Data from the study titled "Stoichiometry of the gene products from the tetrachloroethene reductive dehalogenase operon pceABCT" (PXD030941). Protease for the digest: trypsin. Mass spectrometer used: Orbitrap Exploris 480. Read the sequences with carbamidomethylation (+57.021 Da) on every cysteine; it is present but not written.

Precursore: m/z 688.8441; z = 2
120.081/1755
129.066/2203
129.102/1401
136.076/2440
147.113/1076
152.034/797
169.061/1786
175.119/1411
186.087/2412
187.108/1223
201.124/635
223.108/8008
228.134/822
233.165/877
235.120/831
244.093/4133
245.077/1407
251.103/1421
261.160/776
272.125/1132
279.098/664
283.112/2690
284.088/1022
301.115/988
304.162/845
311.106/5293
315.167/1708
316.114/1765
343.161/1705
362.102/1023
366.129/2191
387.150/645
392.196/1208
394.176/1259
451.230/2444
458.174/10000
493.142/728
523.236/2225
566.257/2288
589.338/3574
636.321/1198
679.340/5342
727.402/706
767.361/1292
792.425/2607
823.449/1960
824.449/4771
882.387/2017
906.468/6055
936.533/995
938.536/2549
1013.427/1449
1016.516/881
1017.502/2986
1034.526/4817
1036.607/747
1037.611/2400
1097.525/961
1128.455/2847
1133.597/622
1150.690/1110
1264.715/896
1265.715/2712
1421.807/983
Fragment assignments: 175.119 is y1+ +R; 304.162 is y2+ +E; 451.230 is y3+ +F; 566.257 is y4+ +D; 679.340 is y5+ +L; 792.425 is y6+ +I; 906.468 is y7+ +N; 1034.526 is y8+ +Q; 1133.597 is y9+ +V; 129.066 is b2+ +GA; 244.093 is b3+ +D; 343.161 is b4+ +V; 1016.516 is y8-H2O+; 1017.502 is y8-NH3+; 315.167 is a4+; 120.081 is imm(F)
Top candidate: GADVQNILDFER
Reliability: 0.99
PTMs: none; Matched intensity: 31%; Neutral mass: 1375.674 Da; Stretches of unproven order: G1-A2
Another precursor seems to contribute: SYDMDMIMNMK/2 at m/z 689.78, with 147.113 is y1+; 251.103 is b2+; 366.129 is b3+; 392.196 is y3+; 523.236 is y4+; 636.321 is y5+; 767.361 is y6+; 882.387 is y7+; 1013.427 is y8+; 1128.455 is y9+